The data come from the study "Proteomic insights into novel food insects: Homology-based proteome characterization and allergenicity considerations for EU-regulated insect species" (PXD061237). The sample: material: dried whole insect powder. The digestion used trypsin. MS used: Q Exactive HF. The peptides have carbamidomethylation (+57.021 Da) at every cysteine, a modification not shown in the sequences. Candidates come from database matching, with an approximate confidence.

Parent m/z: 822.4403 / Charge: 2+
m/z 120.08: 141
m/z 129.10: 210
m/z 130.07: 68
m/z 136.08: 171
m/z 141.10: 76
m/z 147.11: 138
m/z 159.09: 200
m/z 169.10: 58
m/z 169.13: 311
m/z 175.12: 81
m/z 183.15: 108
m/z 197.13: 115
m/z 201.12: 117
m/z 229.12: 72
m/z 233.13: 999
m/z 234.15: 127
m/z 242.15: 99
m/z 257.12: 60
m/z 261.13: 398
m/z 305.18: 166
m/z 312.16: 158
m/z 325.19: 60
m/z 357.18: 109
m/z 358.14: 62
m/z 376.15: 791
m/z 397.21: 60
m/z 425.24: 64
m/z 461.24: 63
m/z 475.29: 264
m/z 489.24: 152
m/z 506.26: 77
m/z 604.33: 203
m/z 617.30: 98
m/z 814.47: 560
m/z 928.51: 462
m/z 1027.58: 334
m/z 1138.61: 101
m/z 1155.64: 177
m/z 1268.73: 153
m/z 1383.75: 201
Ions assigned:
147.11 → y1+ +K
234.15 → y2+ +S
305.18 → y3+ +A
475.29 → y5+ +GL
604.33 → y6+ +E
814.47 → y8+ +PI
928.51 → y9+ +N
1027.58 → y10+ +V
1155.64 → y11+ +Q
1268.73 → y12+ +L
1383.75 → y13+ +D
261.13 → b2+ +M(+15.99)I
376.15 → b3+ +D
489.24 → b4+ +L
617.30 → b5+ +Q
129.10 → y1-H2O+
1138.61 → y11-NH3+
197.13 → b2-CH4SO+
312.16 → b3-CH4SO+
358.14 → b3-H2O+
425.24 → b4-CH4SO+
233.13 → a2+
461.24 → a4+
201.12 → int. ID-CO
229.12 → int. ID
242.15 → int. LQ
325.19 → int. NPI
357.18 → int. DLQ
397.21 → int. PIEG
Possible sequences: {"M(+15.99)IDLQVNPIEGLASK": "almost certain"}
Elemental formula: C71H122N18O24S
Calculated mass: 1642.8600 Da
Error: +3.7 ppm
Backbone bonds with an ion: 11 of 14
From protein: Cytochrome c oxidase subunit 4 (cox4, M1R0B9)
Location: 150-164
Residues the ladder does not order: M1-I2, P8-I9, G11-L12